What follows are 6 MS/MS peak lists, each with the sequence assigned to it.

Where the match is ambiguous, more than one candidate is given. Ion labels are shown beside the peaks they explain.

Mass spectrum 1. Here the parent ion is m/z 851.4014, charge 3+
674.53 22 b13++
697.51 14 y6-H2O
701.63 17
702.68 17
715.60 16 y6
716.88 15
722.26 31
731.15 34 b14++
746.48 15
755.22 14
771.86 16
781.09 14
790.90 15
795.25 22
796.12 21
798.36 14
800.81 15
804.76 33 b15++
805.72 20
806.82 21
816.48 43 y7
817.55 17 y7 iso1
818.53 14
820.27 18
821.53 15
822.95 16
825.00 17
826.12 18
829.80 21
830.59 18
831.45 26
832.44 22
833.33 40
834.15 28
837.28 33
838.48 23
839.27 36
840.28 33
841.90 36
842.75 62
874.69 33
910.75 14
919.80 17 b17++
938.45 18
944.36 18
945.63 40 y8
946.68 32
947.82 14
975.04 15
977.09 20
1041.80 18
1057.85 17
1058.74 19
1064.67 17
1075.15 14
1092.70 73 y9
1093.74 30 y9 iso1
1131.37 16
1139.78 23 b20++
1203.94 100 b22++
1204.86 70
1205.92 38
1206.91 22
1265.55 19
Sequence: SKGFENEVEGAQALFETNYYGAK (90%)
Elemental formula: C114H166N28O39

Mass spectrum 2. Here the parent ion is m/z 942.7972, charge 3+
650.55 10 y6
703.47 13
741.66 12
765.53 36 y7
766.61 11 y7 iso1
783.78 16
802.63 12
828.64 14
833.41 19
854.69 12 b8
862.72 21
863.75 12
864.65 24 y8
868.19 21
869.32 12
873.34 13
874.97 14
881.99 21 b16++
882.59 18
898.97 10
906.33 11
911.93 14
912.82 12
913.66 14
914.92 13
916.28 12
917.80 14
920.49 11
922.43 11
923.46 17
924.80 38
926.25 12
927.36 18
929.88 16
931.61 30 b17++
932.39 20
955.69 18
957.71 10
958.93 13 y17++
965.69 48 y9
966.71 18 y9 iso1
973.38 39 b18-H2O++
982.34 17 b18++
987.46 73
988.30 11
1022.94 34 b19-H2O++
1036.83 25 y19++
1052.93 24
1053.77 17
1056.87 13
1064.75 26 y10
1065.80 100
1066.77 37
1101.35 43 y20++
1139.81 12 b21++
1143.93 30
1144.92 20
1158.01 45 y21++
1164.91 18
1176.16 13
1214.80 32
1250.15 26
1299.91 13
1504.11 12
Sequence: SQLALLEVGDQQEHDVVTVDTSSEAR (90%)
Elemental formula: C117H192N34O47

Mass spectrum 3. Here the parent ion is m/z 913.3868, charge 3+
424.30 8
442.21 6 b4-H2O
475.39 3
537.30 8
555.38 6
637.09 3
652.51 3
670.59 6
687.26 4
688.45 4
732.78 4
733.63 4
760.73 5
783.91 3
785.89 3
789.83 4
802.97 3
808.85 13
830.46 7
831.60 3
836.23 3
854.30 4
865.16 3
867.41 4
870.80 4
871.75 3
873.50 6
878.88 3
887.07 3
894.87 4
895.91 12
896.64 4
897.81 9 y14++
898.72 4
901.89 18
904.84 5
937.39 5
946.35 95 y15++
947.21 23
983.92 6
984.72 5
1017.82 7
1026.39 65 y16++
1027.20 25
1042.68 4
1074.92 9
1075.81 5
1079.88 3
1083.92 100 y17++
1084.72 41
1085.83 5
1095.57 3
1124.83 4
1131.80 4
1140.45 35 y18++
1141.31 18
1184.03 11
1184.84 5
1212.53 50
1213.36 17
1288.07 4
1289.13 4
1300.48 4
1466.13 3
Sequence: EWGSLDC[+57.0215]PSSNSVEFWEHEWEK (90%)
Elemental formula: C122H164N30O41S

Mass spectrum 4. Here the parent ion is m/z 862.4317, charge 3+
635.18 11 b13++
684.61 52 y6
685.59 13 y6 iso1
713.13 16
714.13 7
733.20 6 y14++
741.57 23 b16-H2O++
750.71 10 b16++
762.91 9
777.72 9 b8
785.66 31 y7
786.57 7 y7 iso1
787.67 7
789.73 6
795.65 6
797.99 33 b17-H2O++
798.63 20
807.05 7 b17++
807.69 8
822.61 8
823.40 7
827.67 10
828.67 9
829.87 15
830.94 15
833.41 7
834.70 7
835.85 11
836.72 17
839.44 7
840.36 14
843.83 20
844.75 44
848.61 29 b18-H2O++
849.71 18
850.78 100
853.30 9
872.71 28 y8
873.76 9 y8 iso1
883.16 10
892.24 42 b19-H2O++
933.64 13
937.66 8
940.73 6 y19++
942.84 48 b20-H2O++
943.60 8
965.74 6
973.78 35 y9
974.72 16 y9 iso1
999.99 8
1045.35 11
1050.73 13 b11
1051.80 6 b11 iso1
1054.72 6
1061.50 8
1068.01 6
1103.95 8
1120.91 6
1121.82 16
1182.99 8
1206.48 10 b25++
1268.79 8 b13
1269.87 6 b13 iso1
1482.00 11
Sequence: SPLYGTSADGTAFSGSLTSTPLEGLR (90%)
Elemental formula: C112H177N29O41

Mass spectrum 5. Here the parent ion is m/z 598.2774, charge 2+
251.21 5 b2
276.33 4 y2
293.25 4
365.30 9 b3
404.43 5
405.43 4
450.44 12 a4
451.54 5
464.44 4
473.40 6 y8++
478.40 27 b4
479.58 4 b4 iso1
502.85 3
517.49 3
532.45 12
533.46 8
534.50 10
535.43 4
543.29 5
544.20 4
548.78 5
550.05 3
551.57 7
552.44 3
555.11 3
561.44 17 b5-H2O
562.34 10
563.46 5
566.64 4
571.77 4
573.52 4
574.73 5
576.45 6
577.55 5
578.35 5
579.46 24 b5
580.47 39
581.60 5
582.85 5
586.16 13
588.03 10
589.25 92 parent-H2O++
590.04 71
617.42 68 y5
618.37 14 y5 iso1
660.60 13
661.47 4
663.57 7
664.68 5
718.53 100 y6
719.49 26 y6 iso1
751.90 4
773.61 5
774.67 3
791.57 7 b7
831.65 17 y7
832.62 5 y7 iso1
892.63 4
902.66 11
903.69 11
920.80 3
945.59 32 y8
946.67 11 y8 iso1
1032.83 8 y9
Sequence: YSNLTPDEEK (99%)
Elemental formula: C51H78N12O21

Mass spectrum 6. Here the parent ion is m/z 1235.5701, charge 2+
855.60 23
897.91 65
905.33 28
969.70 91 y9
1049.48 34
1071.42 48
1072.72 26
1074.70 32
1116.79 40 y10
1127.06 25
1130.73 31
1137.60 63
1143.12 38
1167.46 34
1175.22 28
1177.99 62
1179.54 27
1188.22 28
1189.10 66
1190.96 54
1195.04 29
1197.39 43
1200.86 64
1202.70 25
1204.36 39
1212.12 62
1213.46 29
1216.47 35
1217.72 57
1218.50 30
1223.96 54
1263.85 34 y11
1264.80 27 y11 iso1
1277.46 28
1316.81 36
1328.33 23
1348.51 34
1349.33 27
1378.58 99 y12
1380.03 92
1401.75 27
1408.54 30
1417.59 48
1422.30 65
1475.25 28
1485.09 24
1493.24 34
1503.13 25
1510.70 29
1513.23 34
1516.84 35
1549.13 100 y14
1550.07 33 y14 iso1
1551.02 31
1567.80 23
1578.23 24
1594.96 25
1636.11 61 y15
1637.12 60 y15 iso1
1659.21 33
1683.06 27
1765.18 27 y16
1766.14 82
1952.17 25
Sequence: EAFTASVESGLDFFDTAEVYGSK (90%)
Elemental formula: C111H160N24O40

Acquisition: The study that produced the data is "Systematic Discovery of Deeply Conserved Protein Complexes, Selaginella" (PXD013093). Origin (species): Selaginella moellendorffii. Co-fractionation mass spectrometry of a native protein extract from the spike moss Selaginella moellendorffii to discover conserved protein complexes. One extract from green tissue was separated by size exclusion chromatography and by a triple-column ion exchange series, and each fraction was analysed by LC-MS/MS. Proteolysis was carried out with trypsin. Instrument: Orbitrap Fusion Lumos. Expect fragment mass errors of up to 0.5 m/z.